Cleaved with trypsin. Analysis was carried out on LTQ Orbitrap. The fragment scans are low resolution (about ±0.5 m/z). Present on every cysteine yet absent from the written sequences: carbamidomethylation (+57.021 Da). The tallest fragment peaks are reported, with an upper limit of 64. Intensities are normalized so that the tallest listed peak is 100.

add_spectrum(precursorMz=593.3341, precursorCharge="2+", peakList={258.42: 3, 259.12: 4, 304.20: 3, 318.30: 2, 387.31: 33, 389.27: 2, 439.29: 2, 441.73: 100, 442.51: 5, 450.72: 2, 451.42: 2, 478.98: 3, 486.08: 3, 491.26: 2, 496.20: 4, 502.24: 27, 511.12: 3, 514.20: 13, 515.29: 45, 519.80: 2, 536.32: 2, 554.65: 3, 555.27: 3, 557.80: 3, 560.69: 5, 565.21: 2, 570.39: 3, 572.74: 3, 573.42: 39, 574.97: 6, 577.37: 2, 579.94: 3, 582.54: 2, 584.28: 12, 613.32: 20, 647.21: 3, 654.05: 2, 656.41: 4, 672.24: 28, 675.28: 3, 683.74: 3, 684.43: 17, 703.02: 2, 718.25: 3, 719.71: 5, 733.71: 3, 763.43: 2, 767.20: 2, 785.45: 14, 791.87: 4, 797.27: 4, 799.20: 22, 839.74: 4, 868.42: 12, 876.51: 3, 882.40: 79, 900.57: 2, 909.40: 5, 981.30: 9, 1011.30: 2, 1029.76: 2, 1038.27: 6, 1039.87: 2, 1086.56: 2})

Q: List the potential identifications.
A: VGFPIVADPDR
Chance of being right: 99%

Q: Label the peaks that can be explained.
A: {"b(3)+": 304.20, "y(3)+": 387.31, "y(8)++": 441.73, "b(5)-H2O+": 496.20, "y(4)+": 502.24, "b(5)+": 514.20, "y(9)++": 515.29, "y(5)-H2O+": 555.27, "y(5)+": 573.42, "prec-H2O++": 584.28, "b(6)+": 613.32, "y(6)+": 672.24, "b(7)+": 684.43, "y(7)+": 785.45, "b(8)+": 799.20, "a(9)+": 868.42, "y(8)+": 882.40, "y(10)+": 1086.56}

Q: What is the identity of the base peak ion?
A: Assignment for m/z 441.73: y(8)++, i.e. the last 8 residues (PIVADPDR), charge 2+.

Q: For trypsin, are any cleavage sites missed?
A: No missed sites.

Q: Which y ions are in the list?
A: y3, y4, y5, y6, y7, y8, y9 and y10.